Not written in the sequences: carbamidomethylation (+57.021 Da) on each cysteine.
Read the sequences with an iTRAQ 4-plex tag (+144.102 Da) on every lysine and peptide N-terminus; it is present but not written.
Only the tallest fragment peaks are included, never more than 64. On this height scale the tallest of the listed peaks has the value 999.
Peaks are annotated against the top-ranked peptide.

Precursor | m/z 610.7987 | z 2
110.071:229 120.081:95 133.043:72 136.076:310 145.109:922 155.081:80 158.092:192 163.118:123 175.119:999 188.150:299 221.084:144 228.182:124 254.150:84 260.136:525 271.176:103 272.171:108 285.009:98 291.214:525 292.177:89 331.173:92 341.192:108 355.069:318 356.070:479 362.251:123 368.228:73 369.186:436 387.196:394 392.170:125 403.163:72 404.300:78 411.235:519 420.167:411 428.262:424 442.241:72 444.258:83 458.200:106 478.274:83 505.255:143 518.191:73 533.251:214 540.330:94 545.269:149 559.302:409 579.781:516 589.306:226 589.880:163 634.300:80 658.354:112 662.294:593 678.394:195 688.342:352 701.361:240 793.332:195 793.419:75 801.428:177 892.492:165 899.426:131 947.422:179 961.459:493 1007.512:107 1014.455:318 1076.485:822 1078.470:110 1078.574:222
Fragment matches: 133.043 C(cam) immonium | 145.109 tag ion | 158.092 y1-NH3 | 175.119 y1 | 254.150 internal-PGV | 260.136 b1 | 392.170 a2 | 403.163 internal-CIE | 411.235 y4-NH3 | 420.167 b2 | 428.262 y4 | 505.255 a3 | 533.251 b3 | 559.302 y5 | 634.300 a4 | 662.294 b4 | 688.342 y6 | 793.332 b5 | 801.428 y7 | 961.459 y8
Suggested sequence: DCIEMPGVR
Conf.: 99%
Molecular formula: C47[13C]3H85N14[15N]O16S2; Calculated mass: 1219.5811 Da; Share of listed intensity explained: 45%; Protein: VIP36-like protein (Lman2l, P59481); Species: Mus musculus; Stretches of unproven order: P6-V8

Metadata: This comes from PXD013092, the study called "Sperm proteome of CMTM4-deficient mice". Organism of origin: Mus musculus. Conditions of this sample: material: sperm; itraq mix: Cmtm4 knockout and wild type. enzyme=trypsin. Instrument used: Q Exactive.